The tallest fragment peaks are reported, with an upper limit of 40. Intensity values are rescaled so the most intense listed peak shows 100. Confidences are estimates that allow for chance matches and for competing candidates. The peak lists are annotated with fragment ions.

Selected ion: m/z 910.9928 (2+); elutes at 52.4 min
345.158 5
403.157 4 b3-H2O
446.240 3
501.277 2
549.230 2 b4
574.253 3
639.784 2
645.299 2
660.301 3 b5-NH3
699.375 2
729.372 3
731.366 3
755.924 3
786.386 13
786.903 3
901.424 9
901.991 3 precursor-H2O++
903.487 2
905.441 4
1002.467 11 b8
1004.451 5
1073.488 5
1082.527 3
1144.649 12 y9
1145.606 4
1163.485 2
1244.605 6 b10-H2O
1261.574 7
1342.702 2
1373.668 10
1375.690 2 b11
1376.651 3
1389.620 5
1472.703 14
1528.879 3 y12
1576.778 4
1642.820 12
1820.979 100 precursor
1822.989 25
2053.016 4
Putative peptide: EYQQKPMPLFLLWK
Confidence in the match: 0.90
Close rivals: none in contention
Elemental formula: C89H133N19O20S
Calculated monoisotopic mass: 1819.9695 Da
Mass error: +0.8 ppm
Matched intensity: 47%
Bonds covered: 5 of 13
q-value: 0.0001
Likely interfering peptide: NMVTGAAQM(ox)DGAILVVAATDGPMPQTR (3+, m/z 911.11): b3 345.158, y4 501.277, b7 645.299, y6 729.372, y7 786.386

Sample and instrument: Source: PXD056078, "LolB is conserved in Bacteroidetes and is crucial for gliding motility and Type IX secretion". The origin of the sample is Flavobacterium johnsoniae. The peptides come from proteins digested with trypsin. MS/MS acquired on timsTOF Pro.